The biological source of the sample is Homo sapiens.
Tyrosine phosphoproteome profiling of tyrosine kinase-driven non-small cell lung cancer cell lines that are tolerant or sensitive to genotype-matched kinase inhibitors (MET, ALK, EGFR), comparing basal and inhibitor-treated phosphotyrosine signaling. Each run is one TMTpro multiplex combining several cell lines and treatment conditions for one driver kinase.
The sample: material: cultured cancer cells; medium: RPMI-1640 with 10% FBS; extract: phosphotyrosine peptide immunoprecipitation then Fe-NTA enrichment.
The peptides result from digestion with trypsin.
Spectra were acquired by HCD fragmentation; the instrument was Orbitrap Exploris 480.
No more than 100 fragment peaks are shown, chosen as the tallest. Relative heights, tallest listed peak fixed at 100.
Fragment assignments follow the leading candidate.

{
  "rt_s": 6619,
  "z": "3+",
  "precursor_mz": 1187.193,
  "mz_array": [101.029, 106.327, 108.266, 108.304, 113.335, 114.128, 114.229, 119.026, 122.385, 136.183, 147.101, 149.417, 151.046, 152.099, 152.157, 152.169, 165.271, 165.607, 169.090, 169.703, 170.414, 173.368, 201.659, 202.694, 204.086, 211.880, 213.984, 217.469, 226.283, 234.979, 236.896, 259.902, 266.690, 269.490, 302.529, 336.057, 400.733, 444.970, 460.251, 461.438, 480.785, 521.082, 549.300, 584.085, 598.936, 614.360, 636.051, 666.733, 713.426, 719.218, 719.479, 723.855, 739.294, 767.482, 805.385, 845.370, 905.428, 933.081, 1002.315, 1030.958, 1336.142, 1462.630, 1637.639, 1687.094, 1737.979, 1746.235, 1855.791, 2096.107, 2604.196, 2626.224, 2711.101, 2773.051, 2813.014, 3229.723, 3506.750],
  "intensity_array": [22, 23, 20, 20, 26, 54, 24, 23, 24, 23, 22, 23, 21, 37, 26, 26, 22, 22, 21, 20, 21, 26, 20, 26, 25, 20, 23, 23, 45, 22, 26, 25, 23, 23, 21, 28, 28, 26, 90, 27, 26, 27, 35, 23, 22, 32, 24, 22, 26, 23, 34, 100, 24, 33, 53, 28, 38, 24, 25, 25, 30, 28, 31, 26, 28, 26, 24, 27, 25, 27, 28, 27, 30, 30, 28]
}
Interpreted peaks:
460.251,y4
1637.639,y13
614.360,b3 +[+304.2071]-THA
713.426,b4 +V
400.733,b5++ +S
723.855,b11++
805.385,b12++ +Y
905.428,b14++ +AE
549.300,b8-H2O++
Peptide: [+304.2071]-THAVSVSETDDYAEIIDEEDTY[+79.9663]TMPSTR, 90%
PTMs: a TMTpro tag on the N-terminus and phosphorylation on Y22
Elemental formula: C141[13C]7H229N34[15N]2O61PS
Calculated mass: 3558.5558 Da
Residues whose order the peaks leave open: T1-A3, V6-D11, A13-E14, I16-M24, P25-R28